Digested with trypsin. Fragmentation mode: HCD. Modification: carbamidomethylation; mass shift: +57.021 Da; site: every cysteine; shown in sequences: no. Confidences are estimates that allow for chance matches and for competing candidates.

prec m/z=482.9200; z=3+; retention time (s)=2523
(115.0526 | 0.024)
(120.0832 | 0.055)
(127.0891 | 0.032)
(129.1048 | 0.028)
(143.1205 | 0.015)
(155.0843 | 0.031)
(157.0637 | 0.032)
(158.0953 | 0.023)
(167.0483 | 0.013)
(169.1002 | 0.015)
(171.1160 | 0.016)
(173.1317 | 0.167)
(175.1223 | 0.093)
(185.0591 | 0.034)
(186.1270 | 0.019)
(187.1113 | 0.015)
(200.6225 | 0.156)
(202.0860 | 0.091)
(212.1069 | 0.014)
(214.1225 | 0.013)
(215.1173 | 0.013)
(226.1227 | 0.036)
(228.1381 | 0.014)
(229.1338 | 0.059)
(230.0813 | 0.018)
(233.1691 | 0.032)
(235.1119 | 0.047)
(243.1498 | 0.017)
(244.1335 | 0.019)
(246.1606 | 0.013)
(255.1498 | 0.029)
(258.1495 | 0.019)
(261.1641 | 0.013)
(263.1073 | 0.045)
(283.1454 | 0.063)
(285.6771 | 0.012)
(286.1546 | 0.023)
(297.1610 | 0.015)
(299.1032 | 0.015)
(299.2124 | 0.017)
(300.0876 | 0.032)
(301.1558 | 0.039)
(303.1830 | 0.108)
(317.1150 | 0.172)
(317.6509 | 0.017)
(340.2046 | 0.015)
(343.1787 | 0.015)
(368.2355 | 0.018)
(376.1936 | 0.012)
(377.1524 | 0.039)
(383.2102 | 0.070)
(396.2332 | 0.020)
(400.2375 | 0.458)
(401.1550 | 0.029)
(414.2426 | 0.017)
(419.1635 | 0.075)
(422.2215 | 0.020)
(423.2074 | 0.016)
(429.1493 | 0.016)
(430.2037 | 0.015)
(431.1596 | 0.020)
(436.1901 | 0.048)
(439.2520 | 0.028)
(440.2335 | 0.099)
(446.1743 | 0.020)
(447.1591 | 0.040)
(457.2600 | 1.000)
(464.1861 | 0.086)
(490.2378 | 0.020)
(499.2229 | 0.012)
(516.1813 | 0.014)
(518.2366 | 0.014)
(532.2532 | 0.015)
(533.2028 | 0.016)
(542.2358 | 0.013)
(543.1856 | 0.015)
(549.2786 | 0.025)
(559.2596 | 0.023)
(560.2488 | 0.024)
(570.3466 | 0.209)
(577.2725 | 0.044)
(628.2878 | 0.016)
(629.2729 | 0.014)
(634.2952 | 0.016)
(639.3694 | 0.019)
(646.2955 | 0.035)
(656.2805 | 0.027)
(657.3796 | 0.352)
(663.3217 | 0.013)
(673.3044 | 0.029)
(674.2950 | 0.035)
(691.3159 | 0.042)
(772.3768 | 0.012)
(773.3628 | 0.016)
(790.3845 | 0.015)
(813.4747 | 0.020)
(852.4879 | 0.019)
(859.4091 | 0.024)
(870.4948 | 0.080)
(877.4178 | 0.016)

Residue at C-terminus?
Arginine, symbol R.

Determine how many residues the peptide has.
Its length is 15 residues.

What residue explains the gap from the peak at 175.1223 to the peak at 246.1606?
The observed gap, 71.0383, agrees with the residue mass of alanine (A), 71.0371.

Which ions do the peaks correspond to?
y1 (175.1223), y2 (246.1606), y3 (303.1830), y4 (400.2375), y4 2+ (200.6225), y5 (457.2600), y5 2+ (229.1338), y6 (570.3466), y6 2+ (285.6771), y7 (657.3796), y9 (813.4747), y10 (870.4948), b2 (202.0860), b3 (317.1150), b4 (464.1861), b5 (577.2725), b6 (634.2952), b7 (691.3159), b8 (790.3845), b9 (877.4178), y1-NH3 (158.0953), y3-NH3 (286.1546), y4-NH3 (383.2102), y5-NH3 (440.2335), y7-H2O (639.3694), y10-H2O (852.4879), b2-NH3 (185.0591), b3-H2O (299.1032), b3-NH3 (300.0876), b4-H2O (446.1743), b4-NH3 (447.1591), b5-H2O (559.2596), b5-NH3 (560.2488), b7-H2O (673.3044), b7-NH3 (674.2950), b8-H2O (772.3768), b8-NH3 (773.3628), b9-H2O (859.4091), a4 (436.1901), a5 (549.2786), a7 (663.3217), internal GG (115.0526), internal GP-CO (127.0891), internal IG-CO (143.1205), internal GP (155.0843), internal VS-H2O (169.1002), internal IG (171.1160), internal VS (187.1113), internal GPG (212.1069), internal GGV (214.1225), internal PGA (226.1227), internal IGG (228.1381), internal ND (230.0813), internal FI-CO (233.1691), internal DF-CO (235.1119), internal GVS (244.1335), internal SLG (258.1495), internal FI (261.1641), internal DF (263.1073), internal GPGA (283.1454), internal GGVS (301.1558), internal DFI (376.1936), internal NDF (377.1524), internal NDFI (490.2378), immonium F (120.0832)

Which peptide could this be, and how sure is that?
SNDFIGGVSLGPGAR [99%]

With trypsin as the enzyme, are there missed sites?
There are none.

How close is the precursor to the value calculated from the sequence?
The error is +8.2 ppm, given a calculated m/z of 482.9160.

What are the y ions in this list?
y1, y2, y3, y4, y5, y6, y7, y9 and y10.